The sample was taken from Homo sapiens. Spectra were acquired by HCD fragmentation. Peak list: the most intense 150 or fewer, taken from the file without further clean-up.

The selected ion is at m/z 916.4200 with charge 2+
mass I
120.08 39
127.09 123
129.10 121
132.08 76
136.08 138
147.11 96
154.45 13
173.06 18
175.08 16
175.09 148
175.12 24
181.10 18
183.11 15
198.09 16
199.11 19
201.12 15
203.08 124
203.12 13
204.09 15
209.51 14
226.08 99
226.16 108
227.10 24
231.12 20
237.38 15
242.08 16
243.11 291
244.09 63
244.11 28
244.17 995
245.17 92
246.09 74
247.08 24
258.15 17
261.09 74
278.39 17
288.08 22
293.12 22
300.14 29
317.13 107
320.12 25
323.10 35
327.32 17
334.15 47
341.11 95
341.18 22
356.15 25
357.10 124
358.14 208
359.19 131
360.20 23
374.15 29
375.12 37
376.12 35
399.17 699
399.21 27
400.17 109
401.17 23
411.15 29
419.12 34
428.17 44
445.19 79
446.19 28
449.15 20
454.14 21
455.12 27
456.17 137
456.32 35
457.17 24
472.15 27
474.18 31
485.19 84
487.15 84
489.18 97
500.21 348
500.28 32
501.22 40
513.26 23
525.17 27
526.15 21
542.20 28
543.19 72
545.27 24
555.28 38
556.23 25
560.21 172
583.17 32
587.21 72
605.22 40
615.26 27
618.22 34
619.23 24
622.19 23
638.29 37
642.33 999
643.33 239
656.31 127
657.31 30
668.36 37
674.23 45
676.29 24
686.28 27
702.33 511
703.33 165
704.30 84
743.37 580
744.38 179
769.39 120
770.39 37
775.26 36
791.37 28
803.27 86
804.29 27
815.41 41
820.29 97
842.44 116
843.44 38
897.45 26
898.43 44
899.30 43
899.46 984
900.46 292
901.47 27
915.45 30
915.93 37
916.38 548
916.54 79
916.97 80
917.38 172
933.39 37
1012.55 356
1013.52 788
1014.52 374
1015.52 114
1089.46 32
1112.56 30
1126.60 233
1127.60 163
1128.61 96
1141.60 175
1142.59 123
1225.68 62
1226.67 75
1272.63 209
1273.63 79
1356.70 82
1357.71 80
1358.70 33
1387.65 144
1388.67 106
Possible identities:
1. AMNQDMEIGVTPWDPK | 0.99
Modified residues: none; Monoisotopic mass: 1830.8281 Da; Protein's organism: Homo sapiens; Neutral mass: 1830.825 Da; Residues the ladder does not order: A1-M2
What each peak is: 129.10 -> y1-18; 147.11 -> y1; 175.09 -> a2; 181.10 -> internal TP-18; 183.11 -> internal VT-18; 199.11 -> internal TP; 201.12 -> internal VT; 203.08 -> b2; 204.09 -> b2+i; 226.16 -> y2-18; 243.11 -> internal NQ; 244.09 -> internal QD; 244.11 -> internal NQ+i; 244.17 -> y2; 245.17 -> y2+i; 246.09 -> internal MN; 247.08 -> internal DM; 261.09 -> internal ME; 317.13 -> b3; 341.18 -> y3-18; 359.19 -> y3; 360.20 -> y3+i; 374.15 -> internal MNQ; 376.12 -> internal DME; 399.17 -> internal PWD; 400.17 -> internal PWD+i; 445.19 -> b4; 500.21 -> internal TPWD; 501.22 -> internal TPWD+i; 542.20 -> b5-18; 543.19 -> b5-17; 545.27 -> y4; 560.21 -> b5; 642.33 -> y5; 643.33 -> y5+i; 674.23 -> b6-17; 743.37 -> y6; 744.38 -> y6+i; 803.27 -> b7-17; 820.29 -> b7; 842.44 -> y7; 843.44 -> y7+i; 899.46 -> y8; 900.46 -> y8+i; 901.47 -> y8+2i; 933.39 -> b8; 1012.55 -> y9; 1089.46 -> b10; 1141.60 -> y10; 1142.59 -> y10+i; 1272.63 -> y11; 1273.63 -> y11+i; 1387.65 -> y12